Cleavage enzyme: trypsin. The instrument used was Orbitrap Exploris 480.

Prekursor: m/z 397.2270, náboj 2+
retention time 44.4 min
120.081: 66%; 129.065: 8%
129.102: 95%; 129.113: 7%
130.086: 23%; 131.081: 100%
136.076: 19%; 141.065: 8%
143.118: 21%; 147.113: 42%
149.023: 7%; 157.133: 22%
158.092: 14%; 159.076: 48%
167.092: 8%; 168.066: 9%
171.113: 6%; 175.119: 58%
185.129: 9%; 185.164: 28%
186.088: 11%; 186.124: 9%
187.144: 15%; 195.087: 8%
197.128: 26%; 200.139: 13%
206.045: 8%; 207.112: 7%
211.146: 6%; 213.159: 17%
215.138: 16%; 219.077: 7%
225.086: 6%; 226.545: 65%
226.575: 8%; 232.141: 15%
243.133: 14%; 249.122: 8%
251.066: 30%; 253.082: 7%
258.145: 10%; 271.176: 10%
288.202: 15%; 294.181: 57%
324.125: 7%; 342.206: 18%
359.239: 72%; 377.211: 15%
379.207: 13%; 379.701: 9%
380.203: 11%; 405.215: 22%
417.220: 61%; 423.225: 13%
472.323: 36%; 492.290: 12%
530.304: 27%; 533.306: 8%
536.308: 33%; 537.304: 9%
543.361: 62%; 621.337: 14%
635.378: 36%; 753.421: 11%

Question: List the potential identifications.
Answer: SAVLEFK, almost certain

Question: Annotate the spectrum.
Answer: 120.081 [F immonium], 129.102 [y_1-H2O], 130.086 [y_1-NH3], 131.081 [a_2], 141.065 [b_2-H2O], 147.113 [y_1], 159.076 [b_2], 258.145 [b_3], 294.181 [y_2], 405.215 [y_3-H2O], 423.225 [y_3], 536.308 [y_4], 635.378 [y_5]

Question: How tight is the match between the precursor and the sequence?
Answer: Calculated m/z 397.2264 implies an error of +1.6 ppm.

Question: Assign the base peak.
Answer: That's a_2 at m/z 131.081, in other words the first 2 residues (SA), charge 1+, minus CO.

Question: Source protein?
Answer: GLUG motif-containing protein (Ferpe_1998, H9UEV3), residues 155 to 161.

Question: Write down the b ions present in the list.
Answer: b2 and b3.